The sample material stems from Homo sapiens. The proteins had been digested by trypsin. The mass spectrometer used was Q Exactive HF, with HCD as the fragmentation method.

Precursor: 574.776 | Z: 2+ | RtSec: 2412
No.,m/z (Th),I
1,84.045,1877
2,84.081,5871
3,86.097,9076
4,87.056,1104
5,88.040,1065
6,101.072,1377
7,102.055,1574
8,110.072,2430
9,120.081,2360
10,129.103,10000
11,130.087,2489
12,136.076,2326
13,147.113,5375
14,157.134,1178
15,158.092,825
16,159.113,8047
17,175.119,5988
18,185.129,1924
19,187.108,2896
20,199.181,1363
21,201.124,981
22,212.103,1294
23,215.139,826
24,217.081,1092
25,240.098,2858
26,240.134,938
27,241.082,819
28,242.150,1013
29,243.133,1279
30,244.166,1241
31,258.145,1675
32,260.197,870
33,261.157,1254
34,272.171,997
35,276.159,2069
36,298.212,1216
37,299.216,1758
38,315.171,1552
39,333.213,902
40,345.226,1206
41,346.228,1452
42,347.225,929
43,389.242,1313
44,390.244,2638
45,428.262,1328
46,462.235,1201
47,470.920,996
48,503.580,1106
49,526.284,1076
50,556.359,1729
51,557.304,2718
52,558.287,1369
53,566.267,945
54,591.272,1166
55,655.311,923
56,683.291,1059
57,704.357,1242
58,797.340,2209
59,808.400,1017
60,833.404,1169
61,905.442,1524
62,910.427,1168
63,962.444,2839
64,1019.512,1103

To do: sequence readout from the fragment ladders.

Precursor: m/z 574.776; charge: 2+; neutral mass: 1147.537 Da.

y ions in order from the C-terminus, measured from water plus a proton (19.018):
y1 147.113: +128.095 = K
y2 261.157: +114.044 = N
y4 462.235: +201.078 = a gap (could be N + S, in either order)
y5 591.272: +129.037 = E
y6 704.357: +113.085 = L/I
y7 833.404: +129.047 = E
y8 962.444: +129.040 = E
From the last y ion up to MH+: 186.10 = a gap (could be S + V, in either order)

Take a proton (1.007) as the start and read the b series from the N-terminus:
b2 187.108: +186.101 = a gap (could be S + V, in either order)
b 558.287: +371.179 = a stretch that the mass alone does not identify

Reading, N- to C-terminus: [gap 186.101]EELE[gap 201.078]NK (unresolved stretches are given as masses). Each L may be isoleucine.

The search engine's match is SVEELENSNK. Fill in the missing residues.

SV weighs 186.100, for the gap of 186.101.
NS weighs 201.075, for the gap of 201.078.
The peptide's calculated mass is 1147.536 Da.

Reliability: almost certain, 99%
Peak identities:
129.10,y1-H2O
86.10,immonium L/I
159.11,a2
84.08,immonium K-NH3
147.11,y1
187.11,b2
962.44,y8
130.09,y1-NH3
84.05,immonium E-H2O
102.06,immonium E
558.29,b5
261.16,y2
704.36,y6
462.24,y4
833.40,y7
591.27,y5
87.06,immonium N
566.27,parent-NH3++